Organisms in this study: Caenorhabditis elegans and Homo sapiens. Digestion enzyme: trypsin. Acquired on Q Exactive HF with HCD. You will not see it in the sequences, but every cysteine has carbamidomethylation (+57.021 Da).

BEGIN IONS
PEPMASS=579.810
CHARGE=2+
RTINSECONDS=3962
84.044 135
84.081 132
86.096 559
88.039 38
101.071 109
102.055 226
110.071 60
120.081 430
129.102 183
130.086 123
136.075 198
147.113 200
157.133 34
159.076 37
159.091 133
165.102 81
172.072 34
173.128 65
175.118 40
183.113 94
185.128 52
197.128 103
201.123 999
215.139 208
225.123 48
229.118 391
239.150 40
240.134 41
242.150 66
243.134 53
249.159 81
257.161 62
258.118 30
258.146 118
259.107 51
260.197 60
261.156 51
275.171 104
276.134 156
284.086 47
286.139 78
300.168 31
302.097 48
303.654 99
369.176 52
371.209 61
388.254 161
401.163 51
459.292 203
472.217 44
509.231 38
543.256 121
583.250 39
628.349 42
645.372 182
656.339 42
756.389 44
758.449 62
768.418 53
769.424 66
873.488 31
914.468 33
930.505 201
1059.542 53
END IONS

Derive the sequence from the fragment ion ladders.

With m/z 579.810 and charge 2+, the precursor has a neutral mass of 1157.605 Da.

y series, reading in from the C-terminus, initial value water plus a proton (19.018):
y1 147.113: +128.095 = K
y2 275.171: +128.058 = Q
y3 388.254: +113.083 = L/I
y4 459.292: +71.038 = A
y5 645.372: +186.080 = W
y6 758.449: +113.077 = L/I
y7 873.488: +115.039 = D
y8 930.505: +57.017 = G
y9 1059.542: +129.037 = E
Beyond the last y ion, up to the whole peptide (MH+): 99.07 = V

b ladder (N-terminus first), start = proton (1.007):
b2 229.118: +228.111 = a mass that would fit D + L/I, or E + V, or M + P
b3 286.139: +57.021 = G
b4 401.163: +115.024 = D

The assignment is VEGDIWALQK, and calculation gives its mass as 1157.608 Da. The mass differences alone cannot distinguish L from I.

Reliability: 0.99
Peak identities:
mz,ion
84.044,imm. E-H2O
84.081,imm. K-NH3
86.096,imm. L/I
88.039,imm. D
101.071,imm. Q
102.055,imm. E
129.102,y1-H2O
130.086,y1-NH3
147.113,y1
157.133,internal-AL-CO
159.091,imm. W
185.128,internal-AL
201.123,a2
229.118,b2
242.150,internal-LQ
257.161,y2-H2O
258.146,a3
275.171,y2
284.086,internal-EGD-H2O
286.139,b3
302.097,internal-EGD
371.209,internal-IWA
388.254,y3
401.163,b4
459.292,y4
472.217,internal-GDIW
628.349,y5-NH3
645.372,y5
758.449,y6
873.488,y7
930.505,y8
1059.542,y9